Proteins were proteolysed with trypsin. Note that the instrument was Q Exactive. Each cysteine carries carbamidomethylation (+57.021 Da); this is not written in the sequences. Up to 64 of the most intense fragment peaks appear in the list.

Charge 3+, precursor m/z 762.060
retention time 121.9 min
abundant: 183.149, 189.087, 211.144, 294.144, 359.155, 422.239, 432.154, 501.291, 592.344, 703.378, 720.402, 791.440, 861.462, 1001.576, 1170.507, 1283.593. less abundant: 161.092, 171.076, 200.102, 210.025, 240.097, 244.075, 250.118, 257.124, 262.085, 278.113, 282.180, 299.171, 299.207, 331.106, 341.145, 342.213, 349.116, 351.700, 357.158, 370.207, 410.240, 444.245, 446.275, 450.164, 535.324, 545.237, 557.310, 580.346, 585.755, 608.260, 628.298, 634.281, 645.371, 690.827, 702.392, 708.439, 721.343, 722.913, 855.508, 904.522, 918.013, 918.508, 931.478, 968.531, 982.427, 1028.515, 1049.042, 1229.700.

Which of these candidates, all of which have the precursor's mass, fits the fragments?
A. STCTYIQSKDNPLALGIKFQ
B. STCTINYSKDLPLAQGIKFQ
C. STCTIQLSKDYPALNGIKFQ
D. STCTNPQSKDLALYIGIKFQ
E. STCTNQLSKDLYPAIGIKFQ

It is B, STCTINYSKDLPLAQGIKFQ. The b and y ion matches total 9 for A, 20 for B, 11 for C, 9 for D and 9 for E.

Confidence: confident, 99%
Peak assignments:
- 294.144: y2
- 422.239: y3
- 535.324: y4
- 592.344: y5
- 720.402: y6
- 791.440: y7
- 904.522: y8
- 1001.576: y9
- 501.291: y9²⁺
- 722.913: y13²⁺
- 861.462: y15²⁺
- 918.013: y16²⁺
- 968.531: y17²⁺
- 189.087: b2
- 349.116: b3
- 450.164: b4
- 1170.507: b10
- 585.755: b10²⁺
- 1283.593: b11
- 690.827: b12²⁺
- 703.378: y6-NH3
- 171.076: b2-H2O
- 331.106: b3-H2O
- 432.154: b4-H2O
- 545.237: b5-H2O
- 161.092: a2
- 183.149: int(LP-CO)
- 200.102: int(AQ)
- 211.144: int(LP)
- 244.075: int(TC-H2O)
- 250.118: int(NY-CO)
- 257.124: int(AQG)
- 262.085: int(TC)
- 278.113: int(NY)
- 282.180: int(PLA)
- 299.171: int(QGI)
- 299.207: int(GIK)
- 370.207: int(LAQG)
- 410.240: int(PLAQ)
- 444.245: int(SKDL)
- 446.275: int(GIKF)
- 580.346: int(PLAQGI)
- 918.508: y16²⁺+i